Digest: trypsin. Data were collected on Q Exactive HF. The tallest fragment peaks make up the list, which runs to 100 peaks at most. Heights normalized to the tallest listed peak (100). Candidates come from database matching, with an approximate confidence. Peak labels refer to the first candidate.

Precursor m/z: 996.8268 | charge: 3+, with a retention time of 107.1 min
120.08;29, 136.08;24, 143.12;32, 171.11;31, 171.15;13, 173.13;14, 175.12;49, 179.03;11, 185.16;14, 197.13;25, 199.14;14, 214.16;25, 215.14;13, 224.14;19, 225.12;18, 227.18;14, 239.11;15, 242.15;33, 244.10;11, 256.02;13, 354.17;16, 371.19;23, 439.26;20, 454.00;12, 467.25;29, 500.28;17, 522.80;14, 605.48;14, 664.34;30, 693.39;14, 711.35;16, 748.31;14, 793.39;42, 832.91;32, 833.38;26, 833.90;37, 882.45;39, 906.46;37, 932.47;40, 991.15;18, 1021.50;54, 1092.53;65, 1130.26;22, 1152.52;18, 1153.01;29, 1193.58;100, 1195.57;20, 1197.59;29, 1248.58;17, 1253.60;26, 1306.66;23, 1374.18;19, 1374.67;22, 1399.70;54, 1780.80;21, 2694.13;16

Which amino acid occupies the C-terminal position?
It is arginine (R).

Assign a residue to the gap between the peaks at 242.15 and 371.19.
That is a gap of 129.04, so it matches glutamate (E) (residue mass 129.04).

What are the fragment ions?
175.12 y1; 664.34 y5; 793.39 y6; 906.46 y7; 1021.50 y8; 1092.53 y9; 1193.58 y10; 1306.66 y11; 711.35 y12(2+); 833.38 y14(2+); 1780.80 y15; 1374.18 y23(2+); 242.15 b2; 371.19 b3; 1152.52 y19-NH3(2+); 224.14 b2-H2O; 225.12 b2-NH3; 354.17 b3-NH3; 467.25 b4-NH3; 522.80 b9-NH3(2+); 832.91 b14-H2O(2+); 214.16 a2; 991.15 parent-NH3(3+); 197.13 IT-H2O internal; 215.14 IT internal; 227.18 IL internal; 120.08 immonium F

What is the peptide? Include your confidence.
QLEILAQHKFDDEDITADIEFLNDR
Confidence: 0.99

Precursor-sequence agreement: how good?
The expected m/z is 996.8244, making the error +2.4 ppm.

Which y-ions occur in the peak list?
y1, y5, y6, y7, y8, y9, y10, y11, y12, y14, y15 and y23.